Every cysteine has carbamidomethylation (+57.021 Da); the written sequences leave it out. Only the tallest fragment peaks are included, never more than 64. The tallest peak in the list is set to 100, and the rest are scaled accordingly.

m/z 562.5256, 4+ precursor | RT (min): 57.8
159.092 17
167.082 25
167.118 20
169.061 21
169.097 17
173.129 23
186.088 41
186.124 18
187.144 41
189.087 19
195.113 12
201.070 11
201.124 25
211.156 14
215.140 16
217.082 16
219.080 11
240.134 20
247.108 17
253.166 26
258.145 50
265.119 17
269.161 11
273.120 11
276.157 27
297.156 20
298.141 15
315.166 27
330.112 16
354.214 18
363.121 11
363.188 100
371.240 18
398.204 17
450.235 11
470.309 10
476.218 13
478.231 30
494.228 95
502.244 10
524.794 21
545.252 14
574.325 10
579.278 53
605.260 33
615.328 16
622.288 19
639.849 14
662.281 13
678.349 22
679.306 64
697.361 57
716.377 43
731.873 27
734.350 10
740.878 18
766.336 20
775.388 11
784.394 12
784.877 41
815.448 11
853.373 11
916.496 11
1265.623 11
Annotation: y_2 +EK at 276.157 | y_3 +S at 363.188 | y_4 +M at 494.228 | y_5 +Q at 622.288 | y_6 +G at 679.306 | y_7 +S at 766.336 | y_8 +S at 853.373 | y_13^2 at 734.350 | y_14^2 +T at 784.877 | b_2 +KG at 186.124 | b_3 +E at 315.166 | b_4 +Y at 478.231 | b_5 +T at 579.278 | b_6 +V at 678.349 | b_9^2 +TLR at 524.794 | b_10^2 +V at 574.325 | b_11^2 +M at 639.849 | b_12^2 +D at 697.361 | b_13^2 +S at 740.878 | b_14^2 +S at 784.394 | y_2-18 at 258.145 | y_4-18 at 476.218 | y_5-17 at 605.260 | y_6-17 at 662.281 | b_2-17 at 169.097 | b_3-18 at 297.156 | b_3-17 at 298.141 | b_13-18^2 at 731.873 | b_14-18^2 at 775.388 | a_4 at 450.235 | int. TV-28 at 173.129 | int. GQ at 186.088 | int. TL-28 at 187.144 | int. SE-28 at 189.087 | int. MS-18 at 201.070 | int. TV at 201.124 | int. TL at 215.140 | int. SE at 217.082 | int. MS at 219.080 | int. YT-18 at 247.108 | int. YT at 265.119 | int. SGQ at 273.120 | int. TLR at 371.240 | int. VTLR at 470.309 | int. RVMD at 502.244
Possible sequences:
- KGEYTVTLRVMDSSGQMSEK with an M+1 precursor [99%]
Modified residues: none
Chemical formula: C93H156N26O34S2
Calculated mass: 2245.0719 Da
Explained intensity: 78%
Bond coverage: 16 of 19
Stretches of unproven order: K1-G2, L8-R9, E19-K20

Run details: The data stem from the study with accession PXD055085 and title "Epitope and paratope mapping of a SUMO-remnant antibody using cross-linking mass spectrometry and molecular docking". Digestion: trypsin. These are HCD spectra.